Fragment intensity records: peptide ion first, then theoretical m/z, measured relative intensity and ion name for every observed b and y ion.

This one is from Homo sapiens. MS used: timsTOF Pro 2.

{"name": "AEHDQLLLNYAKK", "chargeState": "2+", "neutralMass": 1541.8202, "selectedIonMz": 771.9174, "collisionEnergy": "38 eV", "Mz": [275.208, 338.146, 346.245, 453.173, 509.308, 581.231, 623.351, 694.315, 736.435, 807.400, 849.519, 920.484, 962.603, 1034.526, 1090.662, 1197.590, 1205.689, 1268.627, 1342.748, 1396.722], "intensity": [41, 97, 100, 54, 34, 78, 12, 60, 53, 25, 26, 51, 10, 47, 12, 10, 10, 10, 24, 11], "ion": ["y2", "b3", "y3", "b4", "y4", "b5", "y5", "b6", "y6", "b7", "y7", "b8", "y8", "b9", "y9", "b10", "y10", "b11", "y11", "b12"]}

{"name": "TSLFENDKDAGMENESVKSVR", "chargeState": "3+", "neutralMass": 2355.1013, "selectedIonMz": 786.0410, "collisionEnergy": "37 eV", "Mz": [361.219, 449.239, 459.754, 489.314, 524.275, 561.259, 588.383, 589.770, 589.795, 618.306, 675.415, 692.325, 719.811, 775.386, 776.833, 804.457, 807.352, 841.354, 918.500, 954.442, 1027.976, 1047.543, 1050.474, 1084.518, 1178.532, 1235.605, 1306.642, 1438.615], "intensity": [100, 79, 45, 49, 47, 10, 43, 36, 35, 39, 48, 10, 27, 18, 21, 30, 18, 27, 9, 28, 8, 25, 15, 18, 33, 23, 30, 23], "ion": ["y3", "b4", "y8++", "y4", "y9++", "b10++", "y5", "b11++", "y10++", "y11++", "y6", "b6", "b13++", "y14++", "b14++", "y7", "b7", "b15++", "y8", "y17++", "y18++", "y9", "b9", "y19++", "b11", "y11", "y12", "b13"]}

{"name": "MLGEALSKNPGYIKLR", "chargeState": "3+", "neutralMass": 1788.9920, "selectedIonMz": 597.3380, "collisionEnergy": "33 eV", "Mz": [245.132, 288.203, 302.153, 416.298, 423.763, 480.785, 502.233, 529.382, 544.832, 588.348, 644.890, 680.409, 692.445, 744.930, 749.467, 773.441, 829.983, 846.520, 960.562, 1088.657, 1175.690, 1288.774], "intensity": [26, 22, 52, 50, 43, 58, 22, 61, 47, 99, 57, 30, 21, 12, 71, 74, 60, 12, 100, 21, 60, 23], "ion": ["b2", "y2", "b3", "y3", "y7++", "y8++", "b5", "y4", "y9++", "y10++", "y11++", "y12++", "y5", "y13++", "y6", "y14++", "y15++", "y7", "y8", "y9", "y10", "y11"]}

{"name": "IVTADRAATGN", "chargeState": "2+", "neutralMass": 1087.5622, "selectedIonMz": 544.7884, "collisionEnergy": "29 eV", "Mz": [213.160, 314.207, 589.305, 704.332, 727.410, 775.369, 798.447, 876.417, 899.495, 956.516, 975.485], "intensity": [33, 9, 18, 16, 4, 19, 4, 100, 4, 22, 16], "ion": ["b2", "b3", "y6", "y7", "b7", "y8", "b8", "y9", "b9", "b10", "y10"]}

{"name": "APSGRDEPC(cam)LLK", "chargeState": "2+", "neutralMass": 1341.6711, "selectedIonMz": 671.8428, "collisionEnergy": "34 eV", "Mz": [260.197, 469.252, 584.279, 630.364, 713.321, 810.374, 1083.489, 1196.573], "intensity": [100, 79, 33, 48, 27, 52, 29, 26], "ion": ["y2", "b5", "b6", "y5", "b7", "b8", "b10", "b11"]}

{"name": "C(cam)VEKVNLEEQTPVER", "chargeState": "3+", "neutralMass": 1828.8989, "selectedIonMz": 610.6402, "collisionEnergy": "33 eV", "Mz": [250.645, 304.162, 403.230, 500.283, 517.244, 601.330, 616.312, 714.345, 729.389, 730.355, 843.439, 858.432, 972.482, 1100.558, 1101.525], "intensity": [26, 49, 43, 91, 100, 47, 35, 26, 15, 43, 36, 36, 44, 10, 34], "ion": ["y4++", "y2", "y3", "y4", "b4", "y5", "b5", "b12++", "y6", "b6", "b7", "y7", "b8", "y9", "b9"]}

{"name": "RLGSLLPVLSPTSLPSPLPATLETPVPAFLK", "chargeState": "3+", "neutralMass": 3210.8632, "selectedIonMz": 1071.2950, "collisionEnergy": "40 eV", "Mz": [407.265, 418.771, 518.829, 557.829, 567.356, 575.355, 640.414, 643.871, 661.396, 692.398, 717.938, 771.476, 797.466, 809.980, 836.535, 872.524, 889.509, 915.048, 946.051, 949.619, 999.093, 1036.651, 1049.617, 1088.617, 1106.159, 1132.133, 1170.681, 1188.675, 1215.698, 1234.752, 1286.735, 1321.784, 1343.277, 1367.791, 1383.788, 1434.868, 1476.844, 1593.925, 1618.953, 1680.957], "intensity": [12, 13, 55, 28, 51, 91, 59, 58, 37, 71, 23, 28, 100, 37, 10, 50, 58, 50, 21, 21, 36, 60, 53, 64, 25, 45, 54, 10, 46, 35, 26, 13, 23, 12, 22, 89, 21, 11, 30, 24], "ion": ["y3", "b8++", "b10++", "y10++", "b11++", "y5", "b6", "y12++", "b13++", "y13++", "b14++", "y7", "y15++", "b16++", "b8", "y8", "y17++", "b18++", "y18++", "b9", "b20++", "b10", "b21++", "y21++", "b22++", "y22++", "b23++", "y23++", "y11", "b12", "y12", "b13", "y26++", "b27++", "y13", "b14", "b29++", "y15", "b16", "y16"]}

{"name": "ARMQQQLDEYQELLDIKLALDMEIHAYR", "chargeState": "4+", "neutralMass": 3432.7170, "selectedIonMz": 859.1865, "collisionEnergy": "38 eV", "Mz": [308.155, 330.185, 338.182, 409.219, 460.226, 486.240, 487.245, 517.740, 546.278, 550.761, 574.282, 615.303, 632.293, 659.362, 730.390, 743.362, 760.844, 786.932, 788.405, 844.445, 856.446, 900.987, 919.445, 957.529, 987.983, 1022.051, 1034.472, 1100.515, 1144.091, 1200.633, 1232.133, 1258.147, 1263.579, 1289.646, 1331.678, 1459.773, 1520.680], "intensity": [29, 67, 26, 48, 39, 32, 100, 61, 54, 13, 76, 26, 47, 33, 73, 32, 12, 16, 13, 72, 52, 62, 26, 13, 26, 56, 61, 13, 52, 53, 44, 14, 14, 31, 15, 12, 45], "ion": ["b5++", "y5++", "y2", "y3", "y7++", "b8++", "b4", "y8++", "y4", "b9++", "y9++", "b5", "b10++", "y5", "y12++", "b6", "b12++", "y13++", "y6", "y14++", "b7", "y15++", "y7", "y16++", "b16++", "y17++", "y8", "b9", "b19++", "b20++", "y20++", "b21++", "b10", "y21++", "y11", "y12", "b12"]}

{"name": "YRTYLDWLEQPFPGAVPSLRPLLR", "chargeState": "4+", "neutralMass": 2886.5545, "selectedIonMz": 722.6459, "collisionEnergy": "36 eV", "Mz": [476.309, 498.340, 499.740, 556.282, 561.361, 584.283, 589.872, 620.803, 638.398, 697.367, 711.933, 760.459, 812.394, 824.488, 889.010, 951.610, 998.473, 1050.678, 1111.557, 1240.600, 1368.658], "intensity": [15, 30, 33, 34, 48, 8, 66, 28, 100, 16, 52, 83, 36, 17, 30, 21, 36, 15, 7, 15, 26], "ion": ["y8++", "y4", "b7++", "b8++", "y10++", "b4", "y11++", "b9++", "y12++", "b5", "y13++", "y14++", "b6", "y15++", "y16++", "y8", "b7", "y9", "b8", "b9", "b10"]}

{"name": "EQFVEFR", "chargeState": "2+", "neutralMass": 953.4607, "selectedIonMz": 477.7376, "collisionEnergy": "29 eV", "Mz": [258.108, 322.187, 405.177, 451.230, 550.298, 697.367], "intensity": [16, 92, 51, 83, 66, 100], "ion": ["b2", "y2", "b3", "y3", "y4", "y5"]}

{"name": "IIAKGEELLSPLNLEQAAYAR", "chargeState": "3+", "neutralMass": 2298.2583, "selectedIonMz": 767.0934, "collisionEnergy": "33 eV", "Mz": [409.219, 426.307, 427.753, 480.257, 483.329, 527.811, 551.294, 576.337, 612.372, 623.333, 666.849, 679.352, 689.901, 723.391, 741.414, 746.443, 808.395, 854.498, 910.512, 921.479, 967.582, 1035.522, 1054.614, 1148.606, 1245.659, 1264.751, 1378.794], "intensity": [14, 44, 46, 14, 32, 58, 54, 100, 12, 71, 12, 74, 10, 34, 52, 32, 32, 44, 50, 11, 41, 41, 46, 29, 12, 31, 25], "ion": ["y3", "b4", "b8++", "y4", "b5", "b10++", "y5", "b11++", "b6", "y11++", "y12++", "y6", "b13++", "y13++", "b7", "b14++", "y7", "b8", "b17++", "y8", "b9", "y9", "b10", "y10", "y11", "b12", "b13"]}

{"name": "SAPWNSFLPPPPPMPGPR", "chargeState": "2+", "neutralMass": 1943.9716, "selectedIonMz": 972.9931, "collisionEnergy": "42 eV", "Mz": [329.193, 426.246, 442.208, 556.251, 643.283, 654.339, 751.392, 790.352, 848.445, 903.436, 945.497, 1000.489, 1042.550, 1097.542, 1155.634, 1291.647, 1302.703, 1389.735], "intensity": [34, 22, 5, 16, 17, 5, 19, 17, 22, 42, 35, 11, 100, 5, 21, 13, 44, 15], "ion": ["y3", "y4", "b4", "b5", "b6", "y6", "y7", "b7", "y8", "b8", "y9", "b9", "y10", "b10", "y11", "b12", "y12", "y13"]}